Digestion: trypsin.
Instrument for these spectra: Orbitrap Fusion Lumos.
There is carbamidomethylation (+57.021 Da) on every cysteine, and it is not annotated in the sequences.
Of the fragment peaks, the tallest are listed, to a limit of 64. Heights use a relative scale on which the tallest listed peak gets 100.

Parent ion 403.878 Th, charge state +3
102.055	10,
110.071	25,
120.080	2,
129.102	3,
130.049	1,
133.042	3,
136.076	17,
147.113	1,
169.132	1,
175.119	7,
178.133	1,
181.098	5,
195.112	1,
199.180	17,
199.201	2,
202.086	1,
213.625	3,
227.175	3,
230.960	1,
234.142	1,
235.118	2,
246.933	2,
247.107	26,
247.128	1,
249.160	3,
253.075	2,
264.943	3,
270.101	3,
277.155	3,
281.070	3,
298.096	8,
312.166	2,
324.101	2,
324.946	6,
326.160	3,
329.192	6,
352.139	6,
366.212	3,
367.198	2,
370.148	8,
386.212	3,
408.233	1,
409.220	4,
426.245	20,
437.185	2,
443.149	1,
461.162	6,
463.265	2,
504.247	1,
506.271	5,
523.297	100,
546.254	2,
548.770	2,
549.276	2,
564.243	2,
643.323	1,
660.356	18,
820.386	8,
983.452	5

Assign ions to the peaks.
175.119 (y_1), 329.192 (y_3), 426.245 (y_4), 213.625 (y_4 2+), 523.297 (y_5), 660.356 (y_6), 820.386 (y_7), 983.452 (y_8), 548.770 (y_9 2+), 227.175 (b_2), 312.166 (y_3-NH3), 408.233 (y_4-H2O), 409.220 (y_4-NH3), 506.271 (y_5-NH3), 643.323 (y_6-NH3), 199.180 (a_2), 195.112 (internal-PP), 235.118 (internal-HP), 249.160 (internal-LY-CO), 270.101 (internal-CH-CO), 277.155 (internal-LY), 298.096 (internal-CH), 324.101 (internal-YC), 437.185 (internal-LYC), 461.162 (internal-YCH), 110.071 (imm(H)), 133.042 (imm(C(cam))), 136.076 (imm(Y)), 549.276 (y_9 2+ M+1)

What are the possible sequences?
{"LLYCHPPPGR": "99%"}